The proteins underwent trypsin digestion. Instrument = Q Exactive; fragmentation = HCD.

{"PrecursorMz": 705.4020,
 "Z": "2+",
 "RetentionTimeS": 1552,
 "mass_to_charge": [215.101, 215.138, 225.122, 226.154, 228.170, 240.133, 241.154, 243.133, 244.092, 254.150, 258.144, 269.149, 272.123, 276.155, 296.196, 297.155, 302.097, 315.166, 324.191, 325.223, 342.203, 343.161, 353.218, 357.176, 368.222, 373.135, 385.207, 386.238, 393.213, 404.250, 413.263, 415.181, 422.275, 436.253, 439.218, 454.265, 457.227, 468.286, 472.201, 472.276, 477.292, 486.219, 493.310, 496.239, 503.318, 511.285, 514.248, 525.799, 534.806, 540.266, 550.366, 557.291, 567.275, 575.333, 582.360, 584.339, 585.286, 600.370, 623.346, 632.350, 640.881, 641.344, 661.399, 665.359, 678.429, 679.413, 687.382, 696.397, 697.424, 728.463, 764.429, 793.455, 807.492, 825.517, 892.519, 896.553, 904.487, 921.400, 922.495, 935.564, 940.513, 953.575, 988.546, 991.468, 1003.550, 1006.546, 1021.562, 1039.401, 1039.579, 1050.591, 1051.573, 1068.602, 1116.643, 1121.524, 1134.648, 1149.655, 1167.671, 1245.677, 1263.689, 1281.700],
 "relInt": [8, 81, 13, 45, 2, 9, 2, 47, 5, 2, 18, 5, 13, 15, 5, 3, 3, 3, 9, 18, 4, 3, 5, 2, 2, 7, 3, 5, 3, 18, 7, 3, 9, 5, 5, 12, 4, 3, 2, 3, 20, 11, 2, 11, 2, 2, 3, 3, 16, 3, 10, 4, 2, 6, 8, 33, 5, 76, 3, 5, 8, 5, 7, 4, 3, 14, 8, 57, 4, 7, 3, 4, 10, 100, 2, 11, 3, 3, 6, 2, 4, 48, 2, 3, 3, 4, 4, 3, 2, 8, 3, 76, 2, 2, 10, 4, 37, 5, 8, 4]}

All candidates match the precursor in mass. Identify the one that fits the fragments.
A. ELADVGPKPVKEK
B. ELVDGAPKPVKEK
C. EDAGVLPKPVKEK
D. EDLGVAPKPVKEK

Candidate B, ELVDGAPKPVKEK. Counting the matched b and y ions gives 16 for A, 24 for B, 15 for C and 16 for D.

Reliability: very strong, 99%
Peak assignments: 215.10 is internal-VD | 215.14 is a_2 | 225.12 is b_2-H2O | 226.15 is internal-PK | 228.17 is internal-VK | 243.13 is b_2 | 244.09 is internal-DGA | 258.14 is y_2-H2O | 272.12 is internal-VDG | 276.16 is y_2 | 324.19 is b_3-H2O | 325.22 is internal-KPV | 342.20 is b_3 | 343.16 is internal-VDGA | 385.21 is internal-LVDG | 386.24 is y_3-H2O | 404.25 is y_3 | 413.26 is y_7^2+ | 422.28 is internal-PKPV | 439.22 is b_4-H2O | 454.27 is internal-PVKE | 457.23 is b_4 | 468.29 is y_9-H2O^2+ | 477.29 is y_9^2+ | 496.24 is b_5-H2O | 503.32 is y_4 | 514.25 is b_5 | 525.80 is y_10-H2O^2+ | 534.81 is y_10^2+ | 550.37 is internal-PKPVK | 557.29 is a_6 | 567.28 is b_6-H2O | 575.33 is y_11-H2O^2+ | 582.36 is y_5-H2O | 584.34 is y_11^2+ | 585.29 is b_6 | 600.37 is y_5 | 623.35 is b_12-H2O^2+ | 632.35 is b_12^2+ | 640.88 is y_12^2+ | 679.41 is internal-PKPVKE | 696.40 is precursor-H2O^2+ | 728.46 is y_6 | 825.52 is y_7 | 896.55 is y_8 | 935.56 is y_9-H2O | 953.58 is y_9 | 988.55 is b_10-H2O | 1006.55 is b_10 | 1050.59 is y_10-H2O | 1051.57 is y_10-NH3 | 1068.60 is y_10 | 1116.64 is b_11-H2O | 1134.65 is b_11 | 1149.66 is y_11-H2O | 1167.67 is y_11 | 1245.68 is b_12-H2O | 1263.69 is b_12